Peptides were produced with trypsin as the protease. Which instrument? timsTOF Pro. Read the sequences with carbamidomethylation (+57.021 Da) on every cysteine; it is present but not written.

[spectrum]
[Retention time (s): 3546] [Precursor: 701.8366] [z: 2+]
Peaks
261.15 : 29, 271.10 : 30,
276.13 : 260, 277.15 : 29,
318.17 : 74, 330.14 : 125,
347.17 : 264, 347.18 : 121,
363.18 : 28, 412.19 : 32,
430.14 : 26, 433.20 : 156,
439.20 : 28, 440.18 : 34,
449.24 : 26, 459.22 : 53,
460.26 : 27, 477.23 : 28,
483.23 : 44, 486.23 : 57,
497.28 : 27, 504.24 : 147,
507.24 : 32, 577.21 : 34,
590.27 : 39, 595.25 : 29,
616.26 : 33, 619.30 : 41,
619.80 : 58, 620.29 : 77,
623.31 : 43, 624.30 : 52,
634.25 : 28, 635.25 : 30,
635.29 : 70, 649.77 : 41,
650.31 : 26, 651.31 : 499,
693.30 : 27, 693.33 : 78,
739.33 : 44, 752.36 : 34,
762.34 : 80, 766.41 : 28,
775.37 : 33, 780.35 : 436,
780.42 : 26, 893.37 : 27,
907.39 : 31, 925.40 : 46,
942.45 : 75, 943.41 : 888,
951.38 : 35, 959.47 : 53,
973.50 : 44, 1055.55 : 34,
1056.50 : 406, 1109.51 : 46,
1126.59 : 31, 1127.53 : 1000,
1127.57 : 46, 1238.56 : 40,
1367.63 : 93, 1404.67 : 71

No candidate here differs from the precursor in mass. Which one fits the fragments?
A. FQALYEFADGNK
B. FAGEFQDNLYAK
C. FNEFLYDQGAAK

A, peptide FQALYEFADGNK. Ion matches (b and y): 14 for A, 2 for B and 2 for C.

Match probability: 0.99
Peaks accounted for:
261.15	y2
276.13	b2
277.15	int LY
318.17	y3
330.14	b3-NH3
347.17	b3
433.20	y4
440.18	int YEF
460.26	b4
477.23	int ALYE
486.23	y5-H2O
504.24	y5
619.30	y11-H2O++
619.80	y11-H2O++ isotope
620.29	y11-H2O++ 2nd isotope
623.31	b5
651.31	y6
693.33	parent-NH3++
752.36	b6
762.34	y7-H2O
780.35	y7
925.40	y8-H2O
943.41	y8
1056.50	y9
1109.51	y10-H2O
1127.53	y10